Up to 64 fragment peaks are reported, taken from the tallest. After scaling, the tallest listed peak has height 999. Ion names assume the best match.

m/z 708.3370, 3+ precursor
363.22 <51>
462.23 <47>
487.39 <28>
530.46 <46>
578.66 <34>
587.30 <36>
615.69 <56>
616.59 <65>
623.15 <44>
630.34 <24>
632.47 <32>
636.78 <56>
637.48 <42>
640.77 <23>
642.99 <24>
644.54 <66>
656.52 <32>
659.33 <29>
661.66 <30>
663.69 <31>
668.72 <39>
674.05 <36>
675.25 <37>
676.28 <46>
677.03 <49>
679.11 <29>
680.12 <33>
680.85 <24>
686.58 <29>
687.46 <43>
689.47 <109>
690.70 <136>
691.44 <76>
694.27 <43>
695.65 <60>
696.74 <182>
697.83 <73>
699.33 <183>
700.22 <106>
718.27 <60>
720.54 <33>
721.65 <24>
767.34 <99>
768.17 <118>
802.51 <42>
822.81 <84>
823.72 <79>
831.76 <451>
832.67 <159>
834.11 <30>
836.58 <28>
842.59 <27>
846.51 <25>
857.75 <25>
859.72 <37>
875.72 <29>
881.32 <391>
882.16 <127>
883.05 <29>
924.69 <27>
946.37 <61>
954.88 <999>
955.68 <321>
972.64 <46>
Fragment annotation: 767.34 (y13(2+)) | 831.76 (y14(2+) +Q) | 881.32 (y15(2+) +V) | 954.88 (y16(2+) +F) | 363.22 (b3 +SQF) | 462.23 (b4 +V) | 689.47 (b6 +QV) | 822.81 (y14-18(2+) or y14-17(2+))
Peptide: SQFVQVFNNSPDETAHFR 99%
Modifications: none; Elemental formula: C94H135N27O30; Calculated mass: 2121.9868 Da; Precursor mass error: +1.1 ppm

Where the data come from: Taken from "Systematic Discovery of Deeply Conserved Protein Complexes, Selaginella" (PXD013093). In terms of species, the sample is from Selaginella moellendorffii. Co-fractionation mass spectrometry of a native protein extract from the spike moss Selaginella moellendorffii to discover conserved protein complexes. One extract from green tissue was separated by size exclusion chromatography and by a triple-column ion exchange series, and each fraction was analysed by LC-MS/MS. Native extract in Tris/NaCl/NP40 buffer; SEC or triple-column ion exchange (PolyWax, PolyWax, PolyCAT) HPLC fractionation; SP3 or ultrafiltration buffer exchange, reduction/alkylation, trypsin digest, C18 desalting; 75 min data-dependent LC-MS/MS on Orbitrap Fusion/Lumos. Sample details: run type: fraction series; material: green tissue; extract: native protein extract, size exclusion chromatography; fraction: SEC fraction 06. The digestion used trypsin. Instrument: Orbitrap Fusion Lumos. Fragment tolerance: 0.5 m/z.